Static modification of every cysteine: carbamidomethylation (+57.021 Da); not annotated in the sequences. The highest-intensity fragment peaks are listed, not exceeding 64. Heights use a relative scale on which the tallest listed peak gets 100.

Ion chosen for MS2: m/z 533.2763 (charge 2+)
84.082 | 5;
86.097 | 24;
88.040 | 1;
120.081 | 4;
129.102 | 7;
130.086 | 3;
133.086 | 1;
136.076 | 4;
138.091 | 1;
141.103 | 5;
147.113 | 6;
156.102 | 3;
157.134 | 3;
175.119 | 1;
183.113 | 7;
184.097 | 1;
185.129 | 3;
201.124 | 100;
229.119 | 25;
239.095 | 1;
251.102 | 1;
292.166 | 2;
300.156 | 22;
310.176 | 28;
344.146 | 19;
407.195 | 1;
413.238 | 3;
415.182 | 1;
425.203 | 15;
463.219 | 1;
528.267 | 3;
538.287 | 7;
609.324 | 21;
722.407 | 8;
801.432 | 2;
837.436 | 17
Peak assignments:
147.11  y1
310.18  y2
425.20  y3
538.29  y4
609.32  y5
722.41  y6
837.44  y7
229.12  b2
344.15  b3
528.27  b5
129.10  y1-H2O
130.09  y1-NH3
292.17  y2-H2O
407.20  y3-H2O
88.04  a1
201.12  a2
157.13  IA-CO internal
185.13  IA internal
300.16  DIA internal
413.24  LDIA internal
463.22  AIDY internal
84.08  immonium K-NH3
86.10  immonium L/I
136.08  immonium Y
What it could be:
1. DLDIAIDYK - high, 99%
Theoretical neutral mass: 1064.5390 Da | Mass error: -0.9 ppm | Explained intensity: 92% | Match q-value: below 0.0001 | Protein: HNRNP arginine N-methyltransferase (BJF96_g2242, A0A444S8E5) | Location: 317-325 | Measured neutral mass: 1064.538 Da | Order taken from the database: D1-L2

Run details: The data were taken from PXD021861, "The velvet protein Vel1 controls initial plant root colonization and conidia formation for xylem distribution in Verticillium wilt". Material from Verticillium dahliae JR2 was analysed. The sample: strain: JR2; material: mycelium; medium: potato dextrose medium; time: 72 h growth; extract: GFP-Trap affinity pull-down. Digestion: trypsin. Instrument: Q Exactive HF. The peak lists were processed by MaxQuant, which moves fragments of known charge to their 1+ m/z.